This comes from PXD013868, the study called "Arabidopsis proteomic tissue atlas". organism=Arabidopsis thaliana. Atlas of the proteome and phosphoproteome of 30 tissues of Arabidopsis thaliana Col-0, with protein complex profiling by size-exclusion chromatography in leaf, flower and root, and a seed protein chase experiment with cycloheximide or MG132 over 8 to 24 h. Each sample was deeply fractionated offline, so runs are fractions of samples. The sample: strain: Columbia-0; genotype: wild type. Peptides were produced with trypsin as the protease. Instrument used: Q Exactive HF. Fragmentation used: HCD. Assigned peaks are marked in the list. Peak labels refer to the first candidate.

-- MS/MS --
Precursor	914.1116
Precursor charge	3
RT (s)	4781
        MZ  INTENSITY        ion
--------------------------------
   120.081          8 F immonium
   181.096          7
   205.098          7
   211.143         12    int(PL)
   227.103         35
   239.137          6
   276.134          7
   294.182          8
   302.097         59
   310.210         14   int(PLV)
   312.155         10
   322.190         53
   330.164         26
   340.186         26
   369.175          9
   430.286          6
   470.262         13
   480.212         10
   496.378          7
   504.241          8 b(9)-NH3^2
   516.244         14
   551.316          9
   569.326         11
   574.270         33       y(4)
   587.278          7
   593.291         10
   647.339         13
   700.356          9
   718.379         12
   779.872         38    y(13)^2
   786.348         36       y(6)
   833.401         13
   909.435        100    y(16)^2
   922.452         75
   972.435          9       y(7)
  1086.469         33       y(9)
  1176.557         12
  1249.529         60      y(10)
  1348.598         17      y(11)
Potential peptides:
1. GLTM(ox)YVNKTGTPLVYGGWPDHDFR [0.90]
Elemental formula: C125H182N32O36S; Precursor mass error: +0.5 ppm; Explained intensity: 44%; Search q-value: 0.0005; Neutral mass: 2739.313 Da; Order not fixed by the main ion series: G1-K8, T9-T11, P12-L13, P19-D20, H21-R24